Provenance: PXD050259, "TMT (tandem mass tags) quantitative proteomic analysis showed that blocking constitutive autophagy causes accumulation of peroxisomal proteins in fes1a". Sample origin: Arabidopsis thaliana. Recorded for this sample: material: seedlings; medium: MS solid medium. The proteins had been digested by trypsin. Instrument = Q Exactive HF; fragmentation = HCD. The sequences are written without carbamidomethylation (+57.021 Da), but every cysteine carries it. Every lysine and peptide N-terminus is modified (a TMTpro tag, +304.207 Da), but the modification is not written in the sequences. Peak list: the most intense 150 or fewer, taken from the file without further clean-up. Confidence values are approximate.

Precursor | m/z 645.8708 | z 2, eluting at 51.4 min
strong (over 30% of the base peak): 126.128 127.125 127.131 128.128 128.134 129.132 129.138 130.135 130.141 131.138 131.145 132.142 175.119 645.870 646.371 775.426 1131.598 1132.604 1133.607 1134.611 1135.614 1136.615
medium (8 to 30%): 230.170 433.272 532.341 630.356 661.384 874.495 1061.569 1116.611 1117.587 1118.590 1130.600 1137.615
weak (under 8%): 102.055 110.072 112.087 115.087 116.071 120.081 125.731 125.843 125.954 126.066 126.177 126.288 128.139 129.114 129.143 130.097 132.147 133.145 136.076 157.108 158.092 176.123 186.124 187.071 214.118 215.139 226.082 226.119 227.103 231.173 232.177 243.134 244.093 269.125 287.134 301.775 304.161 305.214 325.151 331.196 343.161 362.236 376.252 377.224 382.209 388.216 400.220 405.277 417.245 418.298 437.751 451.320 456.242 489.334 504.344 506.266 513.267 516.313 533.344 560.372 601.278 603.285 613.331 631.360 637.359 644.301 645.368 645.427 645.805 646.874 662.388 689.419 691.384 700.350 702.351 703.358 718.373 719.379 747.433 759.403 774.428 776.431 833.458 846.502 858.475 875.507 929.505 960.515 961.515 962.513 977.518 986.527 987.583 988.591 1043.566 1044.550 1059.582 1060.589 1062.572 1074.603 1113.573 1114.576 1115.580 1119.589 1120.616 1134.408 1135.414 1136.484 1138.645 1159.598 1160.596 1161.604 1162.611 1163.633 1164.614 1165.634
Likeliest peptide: GAVENVLER 99%
Mods: only the fixed ones
Calculated monoisotopic mass: 1289.7264 Da
Mass error: +0.5 ppm
Bonds covered: 8 of 8
Precursor neutral mass: 1289.727 Da
Residues whose order the peaks leave open: none
Explained peaks: 102.055 imm. E | 112.087 imm. R-17 | 126.128 tag reporter | 127.125 tag reporter | 127.131 tag reporter | 128.128 tag reporter | 128.134 tag reporter | 128.139 tag reporter | 129.114 imm. R | 129.132 tag reporter | 129.138 tag reporter | 129.143 tag reporter | 130.135 tag reporter | 130.141 tag reporter | 131.138 tag reporter | 131.145 tag reporter | 132.142 tag reporter | 132.147 tag reporter | 133.145 tag reporter | 157.108 y1-18 | 158.092 y1-17 | 175.119 y1 | 176.123 y1 iso1 | 287.134 y2-17 | 304.161 y2 | 305.214 intact tag | 325.151 internal-VEN-18 | 343.161 internal-VEN | 362.236 b1 | 400.220 y3-17 | 405.277 a2 | 417.245 y3 | 433.272 b2 | 456.242 internal-ENVL | 504.344 a3 | 516.313 y4 | 532.341 b3 | 533.344 b3 iso1 | 613.331 y5-17 | 630.356 y5 | 631.360 y5 iso1 | 637.359 precursor-17^2 | 645.870 precursor^2 | 646.371 precursor^2 iso1 | 646.874 precursor^2 iso2 | 661.384 b4 | 662.388 b4 iso1 | 747.433 a5 | 759.403 y6 | 775.426 b5 | 776.431 b5 iso1 | 846.502 a6 | 858.475 y7 | 874.495 b6 | 929.505 y8 | 987.583 b7 | 988.591 b7 iso1 | 1116.611 b8